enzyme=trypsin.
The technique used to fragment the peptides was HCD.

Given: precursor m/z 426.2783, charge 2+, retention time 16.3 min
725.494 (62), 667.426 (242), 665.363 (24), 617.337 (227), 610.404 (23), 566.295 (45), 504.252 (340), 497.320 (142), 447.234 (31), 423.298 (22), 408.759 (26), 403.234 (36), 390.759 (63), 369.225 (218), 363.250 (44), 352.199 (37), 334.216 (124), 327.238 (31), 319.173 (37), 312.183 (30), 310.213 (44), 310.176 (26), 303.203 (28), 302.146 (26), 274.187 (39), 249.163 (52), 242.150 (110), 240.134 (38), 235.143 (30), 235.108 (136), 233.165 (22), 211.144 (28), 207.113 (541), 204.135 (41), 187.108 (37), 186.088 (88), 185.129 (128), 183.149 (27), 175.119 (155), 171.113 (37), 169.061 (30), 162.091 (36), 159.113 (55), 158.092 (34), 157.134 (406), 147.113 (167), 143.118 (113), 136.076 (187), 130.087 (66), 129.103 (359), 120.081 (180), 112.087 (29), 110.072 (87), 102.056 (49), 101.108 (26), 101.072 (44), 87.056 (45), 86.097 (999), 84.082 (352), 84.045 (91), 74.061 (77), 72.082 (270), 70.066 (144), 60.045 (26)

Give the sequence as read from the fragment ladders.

The precursor ion (m/z 426.2783, charge 2+) has a neutral mass of 850.542 Da.

y ladder (C-terminus first), start = water + proton (19.018):
y1 175.119: +156.101 = R
y3 369.225: +194.106 = perhaps P + P
y4 497.320: +128.095 = K
y5 610.404: +113.084 = L/I
y6 667.426: +57.022 = G
End of the y ladder to MH+: 184.12 = a gap that could be A + L/I

We read the b series from the N-terminus, starting from a proton (1.007):
b2 185.129: +184.122 = a gap that could be A + L/I
b3 242.150: +57.021 = G

Putting the steps together: <gap 184.122>GLK<gap 194.106>R. This is not a full sequence. Mass does not tell L from I, so L stands for either.

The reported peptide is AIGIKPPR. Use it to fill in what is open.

- AI: calculated 184.121, observed 184.122
- PP: calculated 194.106, observed 194.106
The whole peptide comes to 850.539 Da, against 850.542 measured.

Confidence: very high
Fragment ions:
  70.066 Imm-P
  84.082 Imm-K-17
  86.097 Imm-L/I
  101.108 Imm-K
  112.087 Imm-R-17
  157.134 a_2
  158.092 y_1-17
  175.119 y_1
  185.129 b_2
  233.165 b_5-18^2
  242.150 b_3
  249.163 y_4^2
  334.216 y_6^2
  352.199 y_3-17
  369.225 y_3
  390.759 y_7^2
  497.320 y_4
  610.404 y_5
  667.426 y_6